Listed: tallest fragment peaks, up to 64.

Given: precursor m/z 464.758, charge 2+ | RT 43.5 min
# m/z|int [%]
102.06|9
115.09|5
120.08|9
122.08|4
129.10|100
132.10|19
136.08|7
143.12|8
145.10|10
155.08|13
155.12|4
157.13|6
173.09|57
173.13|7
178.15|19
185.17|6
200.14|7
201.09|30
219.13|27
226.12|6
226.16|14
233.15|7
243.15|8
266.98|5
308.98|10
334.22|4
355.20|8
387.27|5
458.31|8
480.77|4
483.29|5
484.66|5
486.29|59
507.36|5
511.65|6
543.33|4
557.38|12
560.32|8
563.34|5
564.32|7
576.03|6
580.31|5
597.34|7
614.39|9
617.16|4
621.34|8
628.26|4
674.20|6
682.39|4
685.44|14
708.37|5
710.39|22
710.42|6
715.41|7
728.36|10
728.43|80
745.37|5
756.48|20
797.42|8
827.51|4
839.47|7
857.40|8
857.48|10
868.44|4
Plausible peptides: {"AENKPGLSL": 0.99}
Calculated monoisotopic mass: 927.5025 Da
Matched intensity: 48%
Bond coverage: 6 of 8
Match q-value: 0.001
Protein: Serine/threonine-protein kinase LMTK2 (LMTK2, Q8IWU2)
Protein positions: 774-782
Taxon: Homo sapiens
Observed mass: 927.501 Da
Stretches of unproven order: P5-L7
Marked peaks: imm E (102.06); y1 (132.10); internal-PG (155.08); a2 (173.09); b2 (201.09); y2 (219.13); internal-KP (226.16); internal-NK (243.15); internal-PGLS (355.20); y5 (486.29); y6 (614.39); a7 (682.39); b7 (710.39); y7-H2O (710.42); y7 (728.43); b8 (797.42); y8-H2O (839.47); y8 (857.48)

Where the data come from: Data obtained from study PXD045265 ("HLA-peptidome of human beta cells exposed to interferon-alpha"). Species sampled: Homo sapiens. Sample details: strain: ECN90 beta-cell line; material: pancreatic beta cells; treatment: interferon-alpha; fraction: odd HPLC fractions pool. Sample preparation did not include digestion with a protease. The experiment used Q Exactive HF as its mass spectrometer.